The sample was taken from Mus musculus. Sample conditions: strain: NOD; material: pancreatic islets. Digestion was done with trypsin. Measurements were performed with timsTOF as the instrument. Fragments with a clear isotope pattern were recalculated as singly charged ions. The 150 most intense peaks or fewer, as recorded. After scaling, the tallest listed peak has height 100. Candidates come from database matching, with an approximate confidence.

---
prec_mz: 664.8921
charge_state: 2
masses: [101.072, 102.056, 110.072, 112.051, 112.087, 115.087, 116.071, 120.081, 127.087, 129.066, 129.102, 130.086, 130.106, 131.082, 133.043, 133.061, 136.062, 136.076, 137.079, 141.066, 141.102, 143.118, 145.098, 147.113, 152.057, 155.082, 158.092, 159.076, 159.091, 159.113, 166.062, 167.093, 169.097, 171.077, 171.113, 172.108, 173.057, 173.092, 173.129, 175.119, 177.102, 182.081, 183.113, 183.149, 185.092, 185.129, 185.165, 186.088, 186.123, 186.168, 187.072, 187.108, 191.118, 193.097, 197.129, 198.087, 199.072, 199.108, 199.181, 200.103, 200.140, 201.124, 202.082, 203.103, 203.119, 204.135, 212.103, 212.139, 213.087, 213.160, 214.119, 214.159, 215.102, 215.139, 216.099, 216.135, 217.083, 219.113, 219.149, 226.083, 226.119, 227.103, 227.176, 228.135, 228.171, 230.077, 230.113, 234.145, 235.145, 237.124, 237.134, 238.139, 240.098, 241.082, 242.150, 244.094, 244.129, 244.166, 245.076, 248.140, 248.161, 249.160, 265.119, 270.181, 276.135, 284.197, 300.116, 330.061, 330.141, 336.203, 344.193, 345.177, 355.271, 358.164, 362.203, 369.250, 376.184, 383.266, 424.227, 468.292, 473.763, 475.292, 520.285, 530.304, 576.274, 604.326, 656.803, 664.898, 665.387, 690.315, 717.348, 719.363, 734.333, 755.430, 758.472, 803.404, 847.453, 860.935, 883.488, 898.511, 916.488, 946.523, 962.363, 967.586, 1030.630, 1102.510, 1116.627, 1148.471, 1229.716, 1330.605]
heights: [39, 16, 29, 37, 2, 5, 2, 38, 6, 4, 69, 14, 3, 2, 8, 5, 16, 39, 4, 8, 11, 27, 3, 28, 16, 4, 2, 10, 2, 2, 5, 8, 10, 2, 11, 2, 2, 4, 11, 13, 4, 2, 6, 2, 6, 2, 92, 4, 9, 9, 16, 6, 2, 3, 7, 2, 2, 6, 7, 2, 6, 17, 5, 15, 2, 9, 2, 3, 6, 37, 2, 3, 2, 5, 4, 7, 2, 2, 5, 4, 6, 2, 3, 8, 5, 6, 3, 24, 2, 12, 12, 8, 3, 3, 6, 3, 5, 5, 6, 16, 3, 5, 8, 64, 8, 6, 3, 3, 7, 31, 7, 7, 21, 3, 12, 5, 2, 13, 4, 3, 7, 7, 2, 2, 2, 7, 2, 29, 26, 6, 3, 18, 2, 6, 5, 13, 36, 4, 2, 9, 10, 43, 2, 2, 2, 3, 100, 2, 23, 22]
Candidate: VIGIVKDEIQSK
Match confidence: 99%
Molecular formula: C59H105N15O19
Precursor mass error: -1.1 ppm
Share of listed intensity explained: 47%
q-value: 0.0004
Precursor neutral mass: 1327.770 Da
Peak assignments:
ion	m/z
y10	1116.627
a2	185.165
y1-H2O	129.102
b3	270.181
y8	946.523
immonium Q	101.072
b2	213.160
y7	847.453
parent²⁺	664.898
y1	147.113
y2	234.145
y11	1229.716
a4	355.271
y6	719.363
immonium E	102.056
y1-NH3	130.086
b4	383.266
y3	362.203
a2 M+1	186.168
y8²⁺	473.763
y4	475.292
y5	604.326
y3-H2O	344.193
y2-H2O	216.135
y3-NH3	345.177
int IGI	284.197
y7²⁺	424.227
int DEI	358.164
y1-H2O M+1	130.106
b9	967.586
y9²⁺	530.304